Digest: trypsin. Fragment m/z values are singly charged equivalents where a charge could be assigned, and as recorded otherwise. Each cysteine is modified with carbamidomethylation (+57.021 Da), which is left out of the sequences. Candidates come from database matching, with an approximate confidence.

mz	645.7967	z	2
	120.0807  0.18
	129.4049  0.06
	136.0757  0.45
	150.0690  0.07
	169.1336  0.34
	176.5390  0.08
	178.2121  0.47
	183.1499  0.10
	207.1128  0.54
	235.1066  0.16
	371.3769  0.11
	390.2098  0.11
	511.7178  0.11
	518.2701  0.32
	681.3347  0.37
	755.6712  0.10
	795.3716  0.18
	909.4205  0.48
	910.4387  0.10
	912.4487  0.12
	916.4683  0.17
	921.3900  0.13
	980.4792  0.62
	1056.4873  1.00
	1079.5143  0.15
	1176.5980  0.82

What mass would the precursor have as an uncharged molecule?
1289.579 Da, i.e. (m/z − 1.00728) × 2.

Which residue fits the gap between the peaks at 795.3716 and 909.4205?
The gap comes to 114.0489. The residue that fits is asparagine (N), residue mass 114.0429.

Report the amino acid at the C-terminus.
R, that is, arginine.

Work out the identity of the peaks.
y3	390.21
y4	518.27
y5	681.33
y6	795.37
y7	909.42
y8	1056.49
b2	235.11
a2	207.11
imm(F)	120.08
imm(Y)	136.08

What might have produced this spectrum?
AYFNNYQTNR (99%)